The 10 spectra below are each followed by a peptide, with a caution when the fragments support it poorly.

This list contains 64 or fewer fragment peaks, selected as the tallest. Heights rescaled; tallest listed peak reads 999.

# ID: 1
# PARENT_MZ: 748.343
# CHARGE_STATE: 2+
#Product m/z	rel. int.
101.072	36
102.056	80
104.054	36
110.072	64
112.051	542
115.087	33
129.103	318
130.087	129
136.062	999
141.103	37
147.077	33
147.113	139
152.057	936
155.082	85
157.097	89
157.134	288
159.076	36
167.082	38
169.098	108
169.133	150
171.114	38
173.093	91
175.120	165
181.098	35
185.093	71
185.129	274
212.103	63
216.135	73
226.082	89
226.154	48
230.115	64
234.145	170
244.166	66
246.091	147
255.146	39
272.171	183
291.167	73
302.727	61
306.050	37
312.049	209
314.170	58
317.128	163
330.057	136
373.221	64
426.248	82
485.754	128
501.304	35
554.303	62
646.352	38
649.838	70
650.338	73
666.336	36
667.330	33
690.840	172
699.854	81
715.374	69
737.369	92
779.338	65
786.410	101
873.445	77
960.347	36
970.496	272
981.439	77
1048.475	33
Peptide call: ALENPSAS(ph)TTATPR (confidence 85%) / something unlisted (confidence 15%)
Explained intensity: 23%
Bonds covered: 6 of 13
Organism: Neurospora crassa
Fragment annotation:
157.134 a2
185.129 b2
970.496 y10-H3PO4
272.171 y2
175.120 y1
485.754 y10-H3PO4^2
786.410 y8-H3PO4
426.248 y4-H2O
102.056 imm E
873.445 y9-H3PO4
715.374 y7-H3PO4
373.221 y3
314.170 b3
255.146 y2-NH3
646.352 y6

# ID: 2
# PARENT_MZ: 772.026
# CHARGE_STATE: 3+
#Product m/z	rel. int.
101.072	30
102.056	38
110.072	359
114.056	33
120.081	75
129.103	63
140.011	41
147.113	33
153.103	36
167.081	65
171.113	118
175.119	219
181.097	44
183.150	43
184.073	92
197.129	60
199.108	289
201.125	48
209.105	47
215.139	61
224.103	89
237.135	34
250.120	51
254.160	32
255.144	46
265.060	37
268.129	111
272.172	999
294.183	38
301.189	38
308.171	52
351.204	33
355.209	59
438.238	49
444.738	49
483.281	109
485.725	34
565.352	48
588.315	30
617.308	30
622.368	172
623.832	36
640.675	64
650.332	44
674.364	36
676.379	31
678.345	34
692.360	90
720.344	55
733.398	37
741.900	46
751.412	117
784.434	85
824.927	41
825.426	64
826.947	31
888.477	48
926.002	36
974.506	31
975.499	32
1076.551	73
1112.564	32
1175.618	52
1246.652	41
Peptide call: TPS(ph)PTGIVHAVSTHEGPIT(ph)PR (confidence 95%)
Explained intensity: 68%
Bonds covered: 5 of 20
Organism: Neurospora crassa
Fragment annotation:
272.172 y2
110.072 imm H
199.108 b2
175.119 y1
622.368 y6-H3PO4
171.113 a2
751.412 y7-H3PO4
268.129 b3-H3PO4
692.360 y13-H3PO4^2
1076.551 y10-H3PO4
355.209 y3-H3PO4
720.344 y6
308.171 internal VHA
1175.618 y11-H3PO4
444.738 y8-H3PO4^2
565.352 y5-H3PO4
888.477 y8-H3PO4
209.105 internal HA
255.144 y2-NH3
741.900 y14-H3PO4^2
181.097 b2-H2O
1246.652 y12-H3PO4
102.056 imm E
265.060 internal PS(ph)
623.832 y12-H3PO4^2
926.002 y18-H3PO4^2
485.725 b9^2
237.135 internal VH
254.160 y2-H2O
826.947 y16-H3PO4^2
588.315 y11-H3PO4^2

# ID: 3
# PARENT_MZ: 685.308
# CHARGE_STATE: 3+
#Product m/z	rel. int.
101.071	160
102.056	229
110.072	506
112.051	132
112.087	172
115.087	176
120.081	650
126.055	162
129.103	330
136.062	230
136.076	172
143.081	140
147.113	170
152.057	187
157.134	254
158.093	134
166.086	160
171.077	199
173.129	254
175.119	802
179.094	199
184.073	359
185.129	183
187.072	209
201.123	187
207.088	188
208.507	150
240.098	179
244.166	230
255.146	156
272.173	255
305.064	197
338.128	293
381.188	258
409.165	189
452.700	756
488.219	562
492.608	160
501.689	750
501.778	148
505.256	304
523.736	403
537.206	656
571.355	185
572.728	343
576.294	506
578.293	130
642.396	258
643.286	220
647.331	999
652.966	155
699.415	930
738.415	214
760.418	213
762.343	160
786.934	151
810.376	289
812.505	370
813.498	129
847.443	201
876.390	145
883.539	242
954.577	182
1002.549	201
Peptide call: RES(ph)EVS(ph)HDAALGASVIPR (confidence 90%)
Explained intensity: 34%
Bonds covered: 8 of 17
Organism: Neurospora crassa
Fragment annotation:
699.415 y7
175.119 y1
501.689 b8-H3PO4^2
537.206 b9-H3PO4^2
110.072 imm H
812.505 y8
572.728 b10-H3PO4^2
642.396 y6
272.173 y2
883.539 y9
102.056 imm E
571.355 y5
954.577 y10
112.087 imm R-NH3
255.146 y2-NH3
876.390 y16-NH3^2
158.093 y1-NH3

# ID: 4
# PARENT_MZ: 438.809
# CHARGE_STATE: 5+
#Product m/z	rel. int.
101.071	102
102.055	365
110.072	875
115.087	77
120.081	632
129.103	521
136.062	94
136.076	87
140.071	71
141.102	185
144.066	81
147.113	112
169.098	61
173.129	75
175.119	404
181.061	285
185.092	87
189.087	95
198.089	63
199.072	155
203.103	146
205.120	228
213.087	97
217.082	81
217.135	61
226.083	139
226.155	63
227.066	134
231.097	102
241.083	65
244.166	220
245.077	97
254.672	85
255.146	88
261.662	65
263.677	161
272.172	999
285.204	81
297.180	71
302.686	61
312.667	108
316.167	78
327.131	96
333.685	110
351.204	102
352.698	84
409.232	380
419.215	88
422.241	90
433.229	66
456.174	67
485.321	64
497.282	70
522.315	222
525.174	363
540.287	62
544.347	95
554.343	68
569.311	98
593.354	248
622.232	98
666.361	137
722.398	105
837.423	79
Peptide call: QDT(ph)EETVRKSVDEALHPR (confidence 60%) / QDTEETVRKS(ph)VDEALHPR (confidence 20%) / QDTEET(ph)VRKSVDEALHPR (confidence 20%)
Organism: Neurospora crassa
Fragment annotation for the first candidate:
272.172 y2
110.072 imm H
175.119 y1
409.232 y3
102.055 imm E
593.354 y5
205.120 y3^2
522.315 y4
203.103 internal ET-CO
226.083 b2-H2O
227.066 b2-NH3
722.398 y6
101.071 a1
231.097 internal ET
245.077 internal DE
213.087 internal ET-H2O
327.131 b3-H3PO4
255.146 y2-NH3
419.215 y7^2
352.698 y6-H2O^2
217.082 internal DE-CO
285.204 internal RK
837.423 y7
297.180 y5^2
456.174 b4-H3PO4
261.662 y4^2
485.321 internal TVRK

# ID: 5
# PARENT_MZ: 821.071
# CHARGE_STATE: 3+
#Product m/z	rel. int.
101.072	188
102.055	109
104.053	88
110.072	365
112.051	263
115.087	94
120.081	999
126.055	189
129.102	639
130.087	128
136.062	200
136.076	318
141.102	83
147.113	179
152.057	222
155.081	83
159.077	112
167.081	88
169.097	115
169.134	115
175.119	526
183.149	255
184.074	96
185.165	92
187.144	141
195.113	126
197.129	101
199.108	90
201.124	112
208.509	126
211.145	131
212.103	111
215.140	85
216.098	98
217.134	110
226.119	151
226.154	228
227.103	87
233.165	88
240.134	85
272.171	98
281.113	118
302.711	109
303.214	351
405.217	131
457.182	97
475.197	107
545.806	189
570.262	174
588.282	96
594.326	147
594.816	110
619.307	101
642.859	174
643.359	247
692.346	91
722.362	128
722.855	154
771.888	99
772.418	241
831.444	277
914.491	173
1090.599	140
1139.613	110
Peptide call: SYHSIYSQIPPPPLAS(ph)PQDKR (confidence 90%)
Explained intensity: 28%
Bonds covered: 5 of 20
Organism: Neurospora crassa
Fragment annotation:
175.119 y1
110.072 imm H
303.214 y2
136.076 imm Y
643.359 y5
545.806 y10-H3PO4^2
101.072 imm Q
642.859 y12-H3PO4^2
570.262 b5-H2O
594.326 y11-H3PO4^2
1090.599 y10-H3PO4
475.197 b4
457.182 b4-H2O
588.282 b5

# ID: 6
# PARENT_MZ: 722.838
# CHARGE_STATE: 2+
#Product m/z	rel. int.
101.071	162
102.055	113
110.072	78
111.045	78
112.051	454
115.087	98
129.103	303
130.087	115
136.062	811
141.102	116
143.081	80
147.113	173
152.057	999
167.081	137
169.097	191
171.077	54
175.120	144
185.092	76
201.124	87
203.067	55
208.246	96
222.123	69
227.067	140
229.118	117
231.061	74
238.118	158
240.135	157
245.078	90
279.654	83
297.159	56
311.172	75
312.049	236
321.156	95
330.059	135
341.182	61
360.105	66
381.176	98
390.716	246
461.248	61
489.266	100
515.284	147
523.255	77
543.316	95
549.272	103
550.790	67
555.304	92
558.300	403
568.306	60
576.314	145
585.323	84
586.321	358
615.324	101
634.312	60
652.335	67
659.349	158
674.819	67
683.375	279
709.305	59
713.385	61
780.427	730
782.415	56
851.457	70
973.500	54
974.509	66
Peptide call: LDTS(ph)PAPPPPSSAK (confidence 85%) / LDT(ph)SPAPPPPSSAK (confidence 15%)
Explained intensity: 26%
Bonds covered: 7 of 13
Organism: Neurospora crassa
Fragment annotation for the first candidate:
780.427 y8
586.321 y6
129.103 y1-H2O
683.375 y7
390.716 y8^2
147.113 y1
229.118 b2
130.087 y1-NH3
489.266 y5
201.124 a2
851.457 y9
568.306 y6-H2O

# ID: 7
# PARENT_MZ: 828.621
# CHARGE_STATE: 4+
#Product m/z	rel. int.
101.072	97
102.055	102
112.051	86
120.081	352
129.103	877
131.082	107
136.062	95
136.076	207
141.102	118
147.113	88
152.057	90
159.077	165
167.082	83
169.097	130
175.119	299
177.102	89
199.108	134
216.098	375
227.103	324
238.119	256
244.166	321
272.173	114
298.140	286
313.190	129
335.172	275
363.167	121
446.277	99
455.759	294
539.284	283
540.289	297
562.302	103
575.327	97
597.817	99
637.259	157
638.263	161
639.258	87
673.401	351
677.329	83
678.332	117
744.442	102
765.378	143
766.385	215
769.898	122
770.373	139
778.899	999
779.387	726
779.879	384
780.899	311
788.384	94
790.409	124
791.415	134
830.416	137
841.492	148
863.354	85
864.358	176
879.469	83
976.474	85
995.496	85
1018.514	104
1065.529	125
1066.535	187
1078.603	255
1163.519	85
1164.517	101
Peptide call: GLELHAT(ph)GGSASQEQYEPEAPAS(ph)PAGGISALR (confidence 35%) / GLELHATGGS(ph)ASQEQYEPEAPAS(ph)PAGGISALR (confidence 25%) / GLELHATGGSAS(ph)QEQYEPEAPAS(ph)PAGGISALR (confidence 25%) / something unlisted (confidence 15%)
Organism: Neurospora crassa
Fragment annotation for the first candidate:
673.401 y7
175.119 y1
455.759 y10-H3PO4^2
1078.603 y12-H3PO4
136.076 imm Y
841.492 y9
744.442 y8
102.055 imm E
446.277 y4
101.072 imm Q
575.327 y13-H3PO4^2
976.474 b11-H3PO4

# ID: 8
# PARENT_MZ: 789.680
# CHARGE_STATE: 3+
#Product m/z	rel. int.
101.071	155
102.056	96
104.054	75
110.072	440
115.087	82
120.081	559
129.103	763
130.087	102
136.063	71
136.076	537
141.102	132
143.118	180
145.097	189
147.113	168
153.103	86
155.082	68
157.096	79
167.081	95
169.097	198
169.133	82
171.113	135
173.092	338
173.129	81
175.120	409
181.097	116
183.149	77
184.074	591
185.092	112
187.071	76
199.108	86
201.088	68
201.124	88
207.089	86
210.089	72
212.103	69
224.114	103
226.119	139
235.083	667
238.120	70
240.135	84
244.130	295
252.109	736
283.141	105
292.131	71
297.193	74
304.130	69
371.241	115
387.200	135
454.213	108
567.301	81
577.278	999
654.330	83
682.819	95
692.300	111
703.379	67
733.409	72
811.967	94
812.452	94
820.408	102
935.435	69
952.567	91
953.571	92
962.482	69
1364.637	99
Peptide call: NHPMSGVLS(ph)PANFDKDPMSSR (confidence 80%) / NHPMS(ph)GVLSPANFDKDPMSSR (confidence 10%)
Organism: Neurospora crassa
Fragment annotation for the first candidate:
577.278 y5
252.109 b2
235.083 b2-NH3
120.081 imm F
110.072 imm H
175.120 y1
244.130 internal SGV
226.119 internal SGV-H2O
692.300 y6
283.141 internal PAN
224.114 a2
820.408 y7
1364.637 y12
682.819 y12^2
104.054 imm M
935.435 y8

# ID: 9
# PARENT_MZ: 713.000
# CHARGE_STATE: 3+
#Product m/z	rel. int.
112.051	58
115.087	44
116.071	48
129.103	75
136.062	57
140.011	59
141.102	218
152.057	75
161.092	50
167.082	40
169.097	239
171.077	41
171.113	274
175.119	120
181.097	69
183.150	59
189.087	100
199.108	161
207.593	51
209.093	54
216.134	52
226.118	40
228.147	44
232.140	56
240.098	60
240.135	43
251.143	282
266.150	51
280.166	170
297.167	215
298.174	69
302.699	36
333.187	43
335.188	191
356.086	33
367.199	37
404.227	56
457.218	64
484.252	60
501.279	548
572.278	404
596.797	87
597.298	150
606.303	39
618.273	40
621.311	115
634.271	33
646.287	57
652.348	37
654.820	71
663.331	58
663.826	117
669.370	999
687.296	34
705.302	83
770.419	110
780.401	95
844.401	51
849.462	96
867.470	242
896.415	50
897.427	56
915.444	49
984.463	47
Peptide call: TSS(ph)PLSKTDSDAPTPAPAASR (confidence 65%) / TSSPLSKTDS(ph)DAPTPAPAASR (confidence 10%) / TS(ph)SPLSKTDSDAPTPAPAASR (confidence 5%) / TSSPLS(ph)KTDSDAPTPAPAASR (confidence 5%) / something unlisted (confidence 15%)
Organism: Neurospora crassa
Fragment annotation for the first candidate:
669.370 y7
501.279 y5
251.143 y5^2
171.113 internal PT-CO
867.470 y9
169.097 internal AP
141.102 internal AP-CO
335.188 y7^2
280.166 internal PLS-H2O
199.108 internal PT
175.119 y1
770.419 y8
189.087 b2
849.462 y9-H2O
181.097 internal PT-H2O
298.174 internal PLS
484.252 y5-NH3
404.227 y4
216.134 internal SK
266.150 internal PAP
161.092 a2
240.135 internal APA
333.187 y3
171.077 b2-H2O
367.199 internal APTP
652.348 y7-NH3
356.086 b3

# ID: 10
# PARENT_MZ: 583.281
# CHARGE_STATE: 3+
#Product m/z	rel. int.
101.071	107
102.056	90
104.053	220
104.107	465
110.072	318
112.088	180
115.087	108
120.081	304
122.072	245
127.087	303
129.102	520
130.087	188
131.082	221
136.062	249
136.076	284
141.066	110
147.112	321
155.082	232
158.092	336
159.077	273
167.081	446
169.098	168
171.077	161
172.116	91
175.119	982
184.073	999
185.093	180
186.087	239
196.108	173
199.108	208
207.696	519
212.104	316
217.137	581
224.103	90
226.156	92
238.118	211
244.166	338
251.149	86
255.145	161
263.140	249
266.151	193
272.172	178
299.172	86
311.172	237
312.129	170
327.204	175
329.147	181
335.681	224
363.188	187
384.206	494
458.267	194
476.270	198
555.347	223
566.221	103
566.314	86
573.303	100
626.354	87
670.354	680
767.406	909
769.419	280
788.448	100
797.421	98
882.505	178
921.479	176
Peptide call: SASTSS(ph)ILGPPPTAPER (confidence 35%) / SAS(ph)TSSILGPPPTAPER (confidence 25%) / SASTS(ph)SILGPPPTAPER (confidence 15%) / SAST(ph)SSILGPPPTAPER (confidence 10%) / something unlisted (confidence 15%)
Organism: Neurospora crassa
Fragment annotation for the first candidate:
175.119 y1
767.406 y7
670.354 y6
384.206 y7^2
158.092 y1-NH3
159.077 b2
335.681 y6^2
131.082 a2
329.147 b4-H2O
112.088 imm R-NH3
921.479 y9
141.066 b2-H2O
573.303 y5
102.056 imm E

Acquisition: The sample derives from Neurospora crassa. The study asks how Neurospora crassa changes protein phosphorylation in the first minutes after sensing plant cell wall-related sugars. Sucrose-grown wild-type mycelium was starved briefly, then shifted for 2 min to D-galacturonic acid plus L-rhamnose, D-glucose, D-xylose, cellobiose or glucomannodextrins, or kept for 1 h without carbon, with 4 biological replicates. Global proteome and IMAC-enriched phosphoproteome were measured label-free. Protein cleavage by trypsin. The instrument used was Q Exactive.